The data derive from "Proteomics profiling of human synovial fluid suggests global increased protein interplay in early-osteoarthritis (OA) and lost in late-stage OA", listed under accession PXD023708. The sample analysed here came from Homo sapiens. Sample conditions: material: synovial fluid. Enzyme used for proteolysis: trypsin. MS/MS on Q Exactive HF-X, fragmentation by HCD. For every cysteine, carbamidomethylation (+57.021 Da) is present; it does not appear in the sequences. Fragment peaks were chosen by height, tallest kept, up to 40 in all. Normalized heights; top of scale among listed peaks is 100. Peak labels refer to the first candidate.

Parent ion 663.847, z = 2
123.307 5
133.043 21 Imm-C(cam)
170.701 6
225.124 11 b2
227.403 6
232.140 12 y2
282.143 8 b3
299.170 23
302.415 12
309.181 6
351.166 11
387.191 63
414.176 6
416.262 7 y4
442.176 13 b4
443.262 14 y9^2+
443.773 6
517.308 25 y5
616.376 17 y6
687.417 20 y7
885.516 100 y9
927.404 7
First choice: [-17.0265]-QLGCPTAVTAIGR
Conf.: 0.99
PTMs: cyclisation to pyroglutamate on the N-terminus; Formula: C56H95N17O18S; Monoisotopic mass: 1325.6762 Da; From protein: Scavenger receptor cysteine-rich type 1 protein M130 (CD163, Q86VB7); Neutral mass: 1325.679 Da